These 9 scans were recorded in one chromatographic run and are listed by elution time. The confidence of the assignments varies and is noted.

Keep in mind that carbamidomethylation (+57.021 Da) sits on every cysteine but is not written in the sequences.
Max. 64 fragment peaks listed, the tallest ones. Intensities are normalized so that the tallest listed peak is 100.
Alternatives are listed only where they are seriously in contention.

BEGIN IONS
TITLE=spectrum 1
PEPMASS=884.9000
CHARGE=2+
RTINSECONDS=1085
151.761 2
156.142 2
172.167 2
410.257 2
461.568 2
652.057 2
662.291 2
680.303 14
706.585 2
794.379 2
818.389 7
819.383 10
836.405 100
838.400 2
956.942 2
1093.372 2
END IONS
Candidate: unidentified

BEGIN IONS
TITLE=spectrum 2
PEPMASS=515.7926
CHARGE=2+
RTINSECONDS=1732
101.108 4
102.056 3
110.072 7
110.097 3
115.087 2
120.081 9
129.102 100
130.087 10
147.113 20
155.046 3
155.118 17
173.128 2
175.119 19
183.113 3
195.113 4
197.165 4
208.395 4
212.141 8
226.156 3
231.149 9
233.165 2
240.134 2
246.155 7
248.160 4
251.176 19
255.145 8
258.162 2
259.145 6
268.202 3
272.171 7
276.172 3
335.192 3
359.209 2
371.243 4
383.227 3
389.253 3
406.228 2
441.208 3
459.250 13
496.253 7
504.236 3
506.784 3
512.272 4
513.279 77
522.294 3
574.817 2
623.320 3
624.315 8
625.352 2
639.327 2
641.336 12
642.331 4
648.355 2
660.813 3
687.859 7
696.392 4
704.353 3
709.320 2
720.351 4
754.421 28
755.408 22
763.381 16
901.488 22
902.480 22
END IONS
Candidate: [Delta:H(2)C(2)]-LKDELASTK (confidence 0.85)
Mods: an acetaldehyde adduct on the N-terminus
Calculated monoisotopic mass: 1029.5706 Da
Order taken from the database: L1-K2
Peak assignments: {"y1": 147.11, "y2": 248.16, "y3": 335.19, "y4": 406.23, "y6": 648.36, "y7": 763.38, "b2": 268.20, "b3": 383.23, "b4": 512.27, "b5": 625.35, "b6": 696.39, "y1-H2O": 129.10, "y1-NH3": 130.09, "b2-NH3": 251.18, "precursor-H2O^2": 506.78, "imm(K)": 101.11, "imm(E)": 102.06}
Likely co-fragmented peptide: KFLQPGSPR [z=2] - y1 175.12, y2 272.17, b2 276.17, b3 389.25, y5 513.28, y6 641.34, y7 754.42, y8 901.49

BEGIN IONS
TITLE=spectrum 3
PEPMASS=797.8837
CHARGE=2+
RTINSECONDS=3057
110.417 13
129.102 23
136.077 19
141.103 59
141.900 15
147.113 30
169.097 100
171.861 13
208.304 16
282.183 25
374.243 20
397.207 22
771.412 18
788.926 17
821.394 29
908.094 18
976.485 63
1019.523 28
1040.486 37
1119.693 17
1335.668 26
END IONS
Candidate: [Delta:H(2)C(2)]-AALDGTPGM[Oxidation]IGYGMAK (confidence 0.25) / [Delta:H(2)C(2)]-AALDGTPGMIGYGM[Oxidation]AK (confidence 0.10)
The fragments leave the site open.
Peak assignments under the best match: {"y1": 147.11, "y10": 1040.49, "b2": 169.10, "b3": 282.18, "b4": 397.21, "y1-H2O": 129.10, "y10-CH4SO": 976.49, "a2": 141.10, "imm(Y)": 136.08}

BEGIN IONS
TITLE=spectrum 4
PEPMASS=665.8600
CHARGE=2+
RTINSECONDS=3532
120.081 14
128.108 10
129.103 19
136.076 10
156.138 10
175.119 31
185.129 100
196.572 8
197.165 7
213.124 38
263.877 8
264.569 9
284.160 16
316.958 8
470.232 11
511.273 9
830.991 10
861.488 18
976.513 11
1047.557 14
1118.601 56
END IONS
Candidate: [Delta:H(2)C(2)]-SVAADFIQQGIR (confidence 0.25)
Peak assignments: {"y1": 175.12, "y7": 861.49, "y8": 976.51, "y9": 1047.56, "y10": 1118.60, "b2": 213.12, "b3": 284.16, "b5": 470.23, "a2": 185.13, "imm(F)": 120.08}

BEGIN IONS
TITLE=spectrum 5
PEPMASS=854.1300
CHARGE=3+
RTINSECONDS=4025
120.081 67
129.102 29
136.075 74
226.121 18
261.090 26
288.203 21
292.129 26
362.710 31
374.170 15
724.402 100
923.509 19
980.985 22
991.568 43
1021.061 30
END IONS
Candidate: MELLAHLLGEKWM[Oxidation]GPIPPAVNAR isolated at M+1 (confidence 0.50) / MELLAHLLGEKW[Oxidation]MGPIPPAVNAR isolated at M+1 (confidence 0.10)
The fragments leave the site open.
Peak assignments under the best match: {"y7": 724.40, "y7^2": 362.71, "y10": 991.57, "b2": 261.09, "b3": 374.17}

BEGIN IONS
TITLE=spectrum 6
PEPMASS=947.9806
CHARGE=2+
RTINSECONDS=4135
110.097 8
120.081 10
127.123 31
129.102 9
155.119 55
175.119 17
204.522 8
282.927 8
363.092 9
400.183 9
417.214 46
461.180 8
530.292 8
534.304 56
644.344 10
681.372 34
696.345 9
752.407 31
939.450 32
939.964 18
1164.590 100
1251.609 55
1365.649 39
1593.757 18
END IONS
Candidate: [Delta:H(2)C(2)]-KFDLNSPWEAFPVYR (confidence 0.90)
Mods: an acetaldehyde adduct on the N-terminus
Calculated monoisotopic mass: 1893.9414 Da
Order taken from the database: P7-E9, P12-Y14
Peak assignments: {"y1": 175.12, "y4": 534.30, "y5": 681.37, "y6": 752.41, "y9": 1164.59, "y10": 1251.61, "y11": 1365.65, "y13": 1593.76, "b1": 155.12, "b3": 417.21, "b4": 530.29, "b5": 644.34, "b3-NH3": 400.18, "a1": 127.12, "precursor-NH3^2": 939.45, "imm(F)": 120.08}

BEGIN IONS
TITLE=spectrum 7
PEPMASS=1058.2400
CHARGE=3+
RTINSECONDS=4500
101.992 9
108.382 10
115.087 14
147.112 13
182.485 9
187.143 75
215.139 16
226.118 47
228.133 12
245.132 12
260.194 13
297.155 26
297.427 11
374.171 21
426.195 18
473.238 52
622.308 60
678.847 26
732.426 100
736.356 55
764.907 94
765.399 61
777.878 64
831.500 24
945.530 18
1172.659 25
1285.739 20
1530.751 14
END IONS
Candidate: TLPQAEALDRAYQIDTVINLNVPFEVIK isolated at M+2 (confidence 0.70) / TLPQAEALDRAYQ[Deamidated]IDTVINLNVPFEVIK isolated at M+1 (confidence 0.10) / TLPQ[Deamidated]AEALDRAYQIDTVINLNVPFEVIK isolated at M+1 (confidence 0.10)
A deamidated peptide is hard to tell from a heavier isotope of the unmodified one.
Peak assignments under the best match: {"y1": 147.11, "y2": 260.19, "y6": 732.43, "y7": 831.50, "y8": 945.53, "y10": 1172.66, "y11": 1285.74, "b2": 215.14, "b6-H2O": 622.31, "a2": 187.14, "int. PQA": 297.16, "int. PFE": 374.17, "int. PQAE": 426.20, "int. VPFE": 473.24}

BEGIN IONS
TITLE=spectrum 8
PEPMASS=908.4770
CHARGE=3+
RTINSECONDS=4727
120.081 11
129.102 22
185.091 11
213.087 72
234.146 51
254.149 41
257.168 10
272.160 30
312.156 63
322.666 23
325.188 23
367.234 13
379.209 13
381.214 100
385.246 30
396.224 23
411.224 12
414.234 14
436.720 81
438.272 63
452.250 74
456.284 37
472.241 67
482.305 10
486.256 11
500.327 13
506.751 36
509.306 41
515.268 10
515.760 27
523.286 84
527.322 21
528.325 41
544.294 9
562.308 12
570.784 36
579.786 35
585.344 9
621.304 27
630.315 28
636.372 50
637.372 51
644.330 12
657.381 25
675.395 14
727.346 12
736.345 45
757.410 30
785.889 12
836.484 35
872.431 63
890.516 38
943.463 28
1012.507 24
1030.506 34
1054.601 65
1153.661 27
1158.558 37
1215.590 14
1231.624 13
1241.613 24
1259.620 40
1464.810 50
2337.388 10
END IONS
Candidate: no confident match

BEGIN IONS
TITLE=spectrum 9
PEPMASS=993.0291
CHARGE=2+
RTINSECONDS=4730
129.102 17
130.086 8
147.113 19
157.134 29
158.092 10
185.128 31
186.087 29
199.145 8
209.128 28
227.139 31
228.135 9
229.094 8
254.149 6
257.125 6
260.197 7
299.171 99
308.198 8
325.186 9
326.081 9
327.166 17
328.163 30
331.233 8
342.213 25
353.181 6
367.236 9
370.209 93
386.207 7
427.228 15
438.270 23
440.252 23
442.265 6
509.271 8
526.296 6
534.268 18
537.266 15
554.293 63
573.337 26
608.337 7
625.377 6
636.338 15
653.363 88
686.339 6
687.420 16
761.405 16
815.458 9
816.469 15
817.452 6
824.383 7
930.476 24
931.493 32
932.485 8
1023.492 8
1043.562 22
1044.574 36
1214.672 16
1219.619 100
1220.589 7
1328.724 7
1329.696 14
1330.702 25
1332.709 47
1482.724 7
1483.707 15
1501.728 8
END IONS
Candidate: [Delta:H(2)C(2)]-ISVNNVLPVFDNLMQQK (confidence 0.80)
Peak assignments: {"y1": 147.11, "y4": 534.27, "y6": 761.41, "y8": 1023.49, "y10": 1219.62, "y11": 1332.71, "b2": 227.14, "b4": 440.25, "b5": 554.29, "b6": 653.36, "y1-H2O": 129.10, "y1-NH3": 130.09, "y3-NH3": 386.21, "b2-H2O": 209.13, "b3-H2O": 308.20, "b5-NH3": 537.27, "b6-NH3": 636.34, "a2": 199.15, "a5": 526.30, "int. VNN": 328.16, "int. VNNV": 427.23}

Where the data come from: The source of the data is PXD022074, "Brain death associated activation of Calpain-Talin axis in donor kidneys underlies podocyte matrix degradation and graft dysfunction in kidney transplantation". The specimen is from Homo sapiens. Experimental condition: run type: fraction series; material: kidney cortex biopsy, pooled; fraction: gel slice 19. Digestion of the proteins employed trypsin. Instrument for these spectra: Q Exactive HF.